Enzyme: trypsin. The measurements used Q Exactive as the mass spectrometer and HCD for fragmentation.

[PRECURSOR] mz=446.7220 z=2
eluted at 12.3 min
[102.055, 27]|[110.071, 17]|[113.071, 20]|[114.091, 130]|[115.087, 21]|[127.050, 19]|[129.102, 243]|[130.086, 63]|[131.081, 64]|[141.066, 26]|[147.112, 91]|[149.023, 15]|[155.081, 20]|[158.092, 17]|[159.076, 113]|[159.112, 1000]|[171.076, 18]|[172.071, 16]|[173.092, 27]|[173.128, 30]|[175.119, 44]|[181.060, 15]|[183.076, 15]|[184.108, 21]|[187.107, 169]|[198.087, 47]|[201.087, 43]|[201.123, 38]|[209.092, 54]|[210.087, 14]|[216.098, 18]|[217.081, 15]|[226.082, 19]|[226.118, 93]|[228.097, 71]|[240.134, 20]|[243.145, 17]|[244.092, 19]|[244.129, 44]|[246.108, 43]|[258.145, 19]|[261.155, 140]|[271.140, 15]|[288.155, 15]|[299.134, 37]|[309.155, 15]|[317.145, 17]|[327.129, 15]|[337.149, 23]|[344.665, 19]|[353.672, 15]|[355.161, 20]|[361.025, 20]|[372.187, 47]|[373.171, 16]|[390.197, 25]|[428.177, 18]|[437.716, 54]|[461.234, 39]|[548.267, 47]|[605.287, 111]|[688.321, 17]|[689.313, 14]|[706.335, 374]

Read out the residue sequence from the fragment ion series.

The precursor has m/z 446.7220 and charge 2+, which gives a neutral mass of 891.429 Da.

y series from the C-terminal end, starting value H2O + H+ (19.018):
y1 147.112: +128.094 = K
y2 261.155: +114.043 = N
y3 390.197: +129.042 = E
y4 461.234: +71.037 = A
y5 548.267: +87.033 = S
y6 605.287: +57.020 = G
y7 706.335: +101.048 = T
The gap from the last y ion to the whole peptide (MH+) is 186.10, which corresponds to a gap that could be S + V

We read the b series from the N-terminus, starting from a proton (1.007):
b2 187.107: +186.100 = a gap that could be S + V
b3 288.155: +101.048 = T

Putting the steps together: [186.100]TGSAENK. This is not a full sequence.

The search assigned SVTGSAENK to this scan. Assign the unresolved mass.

The gap of 186.100 is SV, calculated 186.100.
Calculated mass 891.430 Da; observed 891.429 Da.

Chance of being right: 0.99
Identified fragments: 102.055 imm(E); 129.102 y1-H2O; 130.086 y1-NH3; 131.081 internal-TG-CO; 141.066 internal-TG-H2O; 147.112 y1; 159.076 internal-TG; 159.112 a2; 173.092 internal-AE-CO; 173.128 internal-VT-CO; 183.076 internal-AE-H2O; 187.107 b2; 198.087 internal-GSA-H2O; 201.087 internal-AE; 201.123 internal-VT; 216.098 internal-GSA; 226.082 internal-EN-H2O; 228.097 internal-TGS-H2O; 240.134 internal-VTG-H2O; 243.145 y2-H2O; 244.092 internal-EN; 244.129 y2-NH3; 246.108 internal-TGS; 258.145 internal-VTG; 261.155 y2; 288.155 b3; 317.145 internal-TGSA; 344.665 y7-H2O++; 353.672 y7++; 372.187 y3-H2O; 373.171 y3-NH3; 390.197 y3; 437.716 precursor-H2O++; 461.234 y4; 548.267 y5; 605.287 y6; 688.321 y7-H2O; 689.313 y7-NH3; 706.335 y7